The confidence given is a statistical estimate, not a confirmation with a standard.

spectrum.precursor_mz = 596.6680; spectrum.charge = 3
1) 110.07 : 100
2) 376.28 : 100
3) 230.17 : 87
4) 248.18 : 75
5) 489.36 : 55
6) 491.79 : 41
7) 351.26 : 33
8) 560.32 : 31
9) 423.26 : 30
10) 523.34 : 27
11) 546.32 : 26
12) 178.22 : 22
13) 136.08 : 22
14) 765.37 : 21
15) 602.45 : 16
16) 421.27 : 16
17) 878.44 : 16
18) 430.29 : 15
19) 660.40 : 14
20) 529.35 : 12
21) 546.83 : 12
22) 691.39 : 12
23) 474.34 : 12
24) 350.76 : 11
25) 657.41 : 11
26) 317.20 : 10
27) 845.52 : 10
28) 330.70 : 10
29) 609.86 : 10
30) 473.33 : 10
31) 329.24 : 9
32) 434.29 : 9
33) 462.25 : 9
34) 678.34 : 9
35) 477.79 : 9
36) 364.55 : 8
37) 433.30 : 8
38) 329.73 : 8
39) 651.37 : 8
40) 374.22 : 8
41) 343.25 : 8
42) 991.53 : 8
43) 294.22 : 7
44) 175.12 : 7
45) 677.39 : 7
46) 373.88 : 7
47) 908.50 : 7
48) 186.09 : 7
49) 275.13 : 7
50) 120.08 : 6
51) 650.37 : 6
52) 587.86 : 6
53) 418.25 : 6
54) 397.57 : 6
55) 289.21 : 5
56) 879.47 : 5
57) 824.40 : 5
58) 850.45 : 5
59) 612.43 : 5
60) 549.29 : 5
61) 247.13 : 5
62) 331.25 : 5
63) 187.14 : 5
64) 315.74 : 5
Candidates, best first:
- (tmt)-TSMESLIHHFK(tmt), probability 0.99
Theoretical neutral mass: 1786.9806 Da
Explained intensity: 39%
Bond coverage: 9 of 10
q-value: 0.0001
Species: Mus musculus
Residues whose order the peaks leave open: T1-S2
Peak assignments:
1) 110.07 : 100 [imm H]
2) 376.28 : 100 [y1]
3) 230.17 : 87 [tag ion]
4) 248.18 : 75 [?]
5) 489.36 : 55 [?]
6) 491.79 : 41 [?]
7) 351.26 : 33 [?]
8) 560.32 : 31 [?]
9) 423.26 : 30 [?]
10) 523.34 : 27 [y2]
11) 546.32 : 26 [?]
12) 178.22 : 22 [?]
13) 136.08 : 22 [?]
14) 765.37 : 21 [b5]
15) 602.45 : 16 [?]
16) 421.27 : 16 [?]
17) 878.44 : 16 [b6]
18) 430.29 : 15 [?]
19) 660.40 : 14 [y3]
20) 529.35 : 12 [?]
21) 546.83 : 12 [y7-H2O^2+]
22) 691.39 : 12 [?]
23) 474.34 : 12 [?]
24) 350.76 : 11 [?]
25) 657.41 : 11 [?]
26) 317.20 : 10 [?]
27) 845.52 : 10 [?]
28) 330.70 : 10 [y3^2+]
29) 609.86 : 10 [?]
30) 473.33 : 10 [?]
31) 329.24 : 9 [?]
32) 434.29 : 9 [?]
33) 462.25 : 9 [?]
34) 678.34 : 9 [b4]
35) 477.79 : 9 [?]
36) 364.55 : 8 [?]
37) 433.30 : 8 [?]
38) 329.73 : 8 [?]
39) 651.37 : 8 [?]
40) 374.22 : 8 [?]
41) 343.25 : 8 [?]
42) 991.53 : 8 [b7]
43) 294.22 : 7 [?]
44) 175.12 : 7 [?]
45) 677.39 : 7 [?]
46) 373.88 : 7 [?]
47) 908.50 : 7 [?]
48) 186.09 : 7 [?]
49) 275.13 : 7 [?]
50) 120.08 : 6 [imm F]
51) 650.37 : 6 [?]
52) 587.86 : 6 [?]
53) 418.25 : 6 [b2]
54) 397.57 : 6 [?]
55) 289.21 : 5 [?]
56) 879.47 : 5 [?]
57) 824.40 : 5 [?]
58) 850.45 : 5 [a6]
59) 612.43 : 5 [?]
60) 549.29 : 5 [b3]
61) 247.13 : 5 [?]
62) 331.25 : 5 [?]
63) 187.14 : 5 [?]
64) 315.74 : 5 [?]

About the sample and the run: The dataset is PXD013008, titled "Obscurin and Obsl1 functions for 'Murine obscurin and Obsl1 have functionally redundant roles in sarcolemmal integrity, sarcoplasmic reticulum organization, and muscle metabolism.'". The sample material stems from Mus musculus. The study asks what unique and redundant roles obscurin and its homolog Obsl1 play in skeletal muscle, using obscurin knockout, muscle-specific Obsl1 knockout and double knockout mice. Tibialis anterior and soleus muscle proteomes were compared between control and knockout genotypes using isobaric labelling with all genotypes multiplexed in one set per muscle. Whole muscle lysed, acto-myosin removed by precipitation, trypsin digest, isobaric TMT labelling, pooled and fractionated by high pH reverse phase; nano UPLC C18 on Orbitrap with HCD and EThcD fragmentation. Enzyme: trypsin. Instrument and fragmentation method: LTQ Orbitrap Elite, HCD.